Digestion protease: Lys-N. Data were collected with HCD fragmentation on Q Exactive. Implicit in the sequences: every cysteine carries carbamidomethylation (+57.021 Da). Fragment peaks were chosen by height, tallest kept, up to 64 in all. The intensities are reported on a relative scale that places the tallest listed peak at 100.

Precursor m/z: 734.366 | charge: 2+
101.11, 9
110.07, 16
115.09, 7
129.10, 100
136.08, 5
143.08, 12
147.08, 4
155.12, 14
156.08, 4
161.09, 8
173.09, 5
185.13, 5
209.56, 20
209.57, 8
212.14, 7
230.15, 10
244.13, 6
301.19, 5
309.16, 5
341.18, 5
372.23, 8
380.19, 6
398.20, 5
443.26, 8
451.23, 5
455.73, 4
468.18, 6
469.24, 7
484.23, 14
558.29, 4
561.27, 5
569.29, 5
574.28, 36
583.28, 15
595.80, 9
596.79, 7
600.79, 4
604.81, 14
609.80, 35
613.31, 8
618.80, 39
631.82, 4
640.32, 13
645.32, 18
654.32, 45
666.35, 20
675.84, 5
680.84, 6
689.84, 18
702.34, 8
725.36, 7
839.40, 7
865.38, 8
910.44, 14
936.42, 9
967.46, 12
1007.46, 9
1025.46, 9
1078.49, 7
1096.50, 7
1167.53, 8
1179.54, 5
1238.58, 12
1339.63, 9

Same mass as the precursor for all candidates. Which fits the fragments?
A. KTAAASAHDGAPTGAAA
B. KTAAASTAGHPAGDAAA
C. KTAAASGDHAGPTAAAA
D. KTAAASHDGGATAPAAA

Selected: C, KTAAASGDHAGPTAAAA.

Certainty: very strong, 99%
Fragment ions:
101.11 → a1
110.07 → imm. H
143.08 → y2-H2O
161.09 → y2
173.09 → TA internal
212.14 → b2-H2O
230.15 → b2
244.13 → TAA internal
301.19 → b3
341.18 → PTAA internal
372.23 → b4
443.26 → b5
455.73 → b10^2
484.23 → b11^2
558.29 → y7
574.28 → b13-H2O^2
583.28 → b13^2
609.80 → b14-H2O^2
618.80 → b14^2
645.32 → b15-H2O^2
654.32 → b15^2
680.84 → b16-H2O^2
689.84 → b16^2
702.34 → b8
725.36 → p-H2O^2
839.40 → b9
910.44 → b10
967.46 → b11
1007.46 → y12-H2O
1025.46 → y12
1078.49 → y13-H2O
1096.50 → y13
1167.53 → y14
1238.58 → y15
1339.63 → y16